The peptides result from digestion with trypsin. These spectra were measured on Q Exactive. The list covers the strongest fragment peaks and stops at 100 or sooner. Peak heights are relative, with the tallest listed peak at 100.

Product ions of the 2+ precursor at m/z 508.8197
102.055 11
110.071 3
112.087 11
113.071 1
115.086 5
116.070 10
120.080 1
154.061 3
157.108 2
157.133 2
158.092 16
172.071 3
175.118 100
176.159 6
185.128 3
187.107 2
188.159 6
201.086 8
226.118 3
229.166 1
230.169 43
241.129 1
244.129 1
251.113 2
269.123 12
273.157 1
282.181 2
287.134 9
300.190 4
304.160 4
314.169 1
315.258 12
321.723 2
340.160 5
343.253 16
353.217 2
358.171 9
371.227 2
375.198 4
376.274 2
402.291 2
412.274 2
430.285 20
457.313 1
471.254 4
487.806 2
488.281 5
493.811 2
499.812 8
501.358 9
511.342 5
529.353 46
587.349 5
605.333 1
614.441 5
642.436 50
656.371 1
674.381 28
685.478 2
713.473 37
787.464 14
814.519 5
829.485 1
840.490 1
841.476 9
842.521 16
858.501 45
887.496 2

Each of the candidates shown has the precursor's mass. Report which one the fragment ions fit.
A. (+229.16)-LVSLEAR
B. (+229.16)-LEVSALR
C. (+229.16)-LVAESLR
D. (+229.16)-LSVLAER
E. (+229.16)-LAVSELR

D, i.e. (+229.16)-LSVLAER.

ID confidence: high, 99%
Peak assignments:
* 175.118 = y(1)+
* 642.436 = b(4)+
* 529.353 = b(3)+
* 230.169 = cleaved tag
* 713.473 = b(5)+
* 674.381 = y(6)+
* 430.285 = b(2)+
* 842.521 = b(6)+
* 158.092 = y(1)-NH3+
* 343.253 = b(1)+
* 315.258 = a(1)+
* 112.087 = immonium R-NH3
* 102.055 = immonium E
* 358.171 = y(3)-NH3+
* 501.358 = a(3)+
* 287.134 = y(2)-NH3+
* 201.086 = int AE
* 499.812 = precursor-H2O++
* 488.281 = y(4)+
* 587.349 = y(5)+
* 511.342 = b(3)-H2O+
* 614.441 = a(4)+
* 814.519 = a(6)+
* 471.254 = y(4)-NH3+
* 375.198 = y(3)+
* 300.190 = int SVL
* 304.160 = y(2)+
* 185.128 = int LA
* 685.478 = a(5)+
* 187.107 = int SV
* 157.108 = y(1)-H2O+
* 371.227 = int SVLA
* 282.181 = int SVL-H2O
* 157.133 = int LA-CO
* 412.274 = b(2)-H2O+
* 402.291 = a(2)+
* 314.169 = int LAE
* 656.371 = y(6)-H2O+